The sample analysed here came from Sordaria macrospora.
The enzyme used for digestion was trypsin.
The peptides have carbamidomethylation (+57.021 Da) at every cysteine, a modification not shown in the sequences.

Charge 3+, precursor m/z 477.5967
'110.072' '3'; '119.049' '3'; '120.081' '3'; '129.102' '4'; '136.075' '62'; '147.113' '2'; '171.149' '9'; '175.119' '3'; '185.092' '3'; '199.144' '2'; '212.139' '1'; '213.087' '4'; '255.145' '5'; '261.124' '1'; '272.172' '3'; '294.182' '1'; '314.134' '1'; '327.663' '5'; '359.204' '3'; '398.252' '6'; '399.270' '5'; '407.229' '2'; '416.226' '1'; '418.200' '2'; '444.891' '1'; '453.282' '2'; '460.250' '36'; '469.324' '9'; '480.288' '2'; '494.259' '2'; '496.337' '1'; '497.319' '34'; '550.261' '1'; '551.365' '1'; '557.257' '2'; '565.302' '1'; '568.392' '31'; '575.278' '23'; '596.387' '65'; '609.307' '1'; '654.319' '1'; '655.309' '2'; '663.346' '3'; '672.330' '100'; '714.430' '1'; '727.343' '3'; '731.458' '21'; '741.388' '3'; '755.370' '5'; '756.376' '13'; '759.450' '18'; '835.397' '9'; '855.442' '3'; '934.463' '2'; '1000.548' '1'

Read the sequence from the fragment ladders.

With a charge of 3+, the precursor at m/z 477.5967 amounts to 1429.768 Da as a neutral molecule.

y-ion series, C-terminus onward, starting at 19.018 (water plus a proton):
y1 175.119: +156.101 = R
y2 272.172: +97.053 = P
y3 359.204: +87.032 = S
y4 460.250: +101.046 = T
y5 575.278: +115.028 = D
y6 672.330: +97.052 = P
y7 835.397: +163.067 = Y
y8 934.463: +99.066 = V
Final y -> MH+: 496.31 = a gap, left open

b-ion series, N-terminus onward, starting at 1.007 (a proton):
b? 398.252: +397.245 = a gap, left open
b? 497.319: +99.067 = V
b? 596.387: +99.068 = V
b? 759.450: +163.063 = Y

Result: [gap 397.245]VVYPDTSPR, incomplete where a mass is shown.

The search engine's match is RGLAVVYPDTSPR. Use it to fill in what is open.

Gap 397.245 -> RGLA (397.244)
Whole peptide: calculated 1429.768 Da, measured 1429.768.

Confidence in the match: almost certain
Interpreted peaks: 136.08 = immonium Y, 171.15 = VV-CO internal, 175.12 = y1, 185.09 = SP internal, 199.14 = VV internal, 213.09 = PD internal, 255.15 = y2-NH3, 261.12 = YP internal, 272.17 = y2, 314.13 = PDT internal, 327.66 = y6-H2O++, 359.20 = y3, 398.25 = b4, 418.20 = y7++, 460.25 = y4, 469.32 = a5, 480.29 = b5-NH3, 497.32 = b5, 568.39 = a6, 575.28 = y5, 596.39 = b6, 654.32 = y6-H2O, 655.31 = y6-NH3, 672.33 = y6, 731.46 = a7, 759.45 = b7, 835.40 = y7, 934.46 = y8